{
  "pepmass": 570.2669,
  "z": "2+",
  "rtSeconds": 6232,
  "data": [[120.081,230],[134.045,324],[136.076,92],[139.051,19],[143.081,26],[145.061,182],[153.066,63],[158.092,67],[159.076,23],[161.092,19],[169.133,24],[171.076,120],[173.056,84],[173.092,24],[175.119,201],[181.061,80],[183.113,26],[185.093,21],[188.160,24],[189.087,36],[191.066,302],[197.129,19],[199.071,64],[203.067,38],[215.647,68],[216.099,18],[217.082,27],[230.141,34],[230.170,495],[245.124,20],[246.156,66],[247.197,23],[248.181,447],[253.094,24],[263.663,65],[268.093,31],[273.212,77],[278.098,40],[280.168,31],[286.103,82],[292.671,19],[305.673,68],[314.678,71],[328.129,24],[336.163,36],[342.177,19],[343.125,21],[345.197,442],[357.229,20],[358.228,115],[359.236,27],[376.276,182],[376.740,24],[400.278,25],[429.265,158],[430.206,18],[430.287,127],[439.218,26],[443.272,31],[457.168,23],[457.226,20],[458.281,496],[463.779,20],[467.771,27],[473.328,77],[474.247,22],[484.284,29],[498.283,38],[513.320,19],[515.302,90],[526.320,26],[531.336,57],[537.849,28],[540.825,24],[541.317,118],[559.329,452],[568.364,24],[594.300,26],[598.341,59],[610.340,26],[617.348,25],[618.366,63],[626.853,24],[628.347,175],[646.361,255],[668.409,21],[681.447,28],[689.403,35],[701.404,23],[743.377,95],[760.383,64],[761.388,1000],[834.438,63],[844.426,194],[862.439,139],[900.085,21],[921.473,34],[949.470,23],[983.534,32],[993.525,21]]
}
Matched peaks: 134.045 y1, 145.061 int SG, 161.092 int TS-CO, 171.076 int TS-H2O, 173.056 y2-H2O, 189.087 int TS, 191.066 y2, 199.071 int DT-H2O, 203.067 int SD, 217.082 int DT, 230.170 tag ion, 278.098 y3, 345.197 b1, 430.287 a2, 458.281 b2, 531.336 a3, 541.317 b3-H2O, 559.329 b3, 618.366 a4, 628.347 b4-H2O, 646.361 b4, 743.377 b5-H2O, 761.388 b5, 834.438 a6, 844.426 b6-H2O, 862.439 b6, 921.473 a7, 949.470 b7
First choice: (tmt)-DITSDTSGD
Chance of being right: 99%
Monoisotopic mass: 1138.5193 Da
Precursor mass error: -0.0 ppm
Intensity explained: 60%
Neutral mass: 1138.519 Da
Termini: one end was not made by the enzyme

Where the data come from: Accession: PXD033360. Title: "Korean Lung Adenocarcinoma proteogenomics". Taxon: Homo sapiens. Conditions of this sample: material: lung tissue; clinical group: never-smoker lung adenocarcinoma without EGFR or ALK alteration; extract: tryptic peptides, high-pH reversed-phase fraction, global proteome; fraction: 24. The digest was prepared with trypsin. Fragment spectra were generated by HCD and measured on Q Exactive.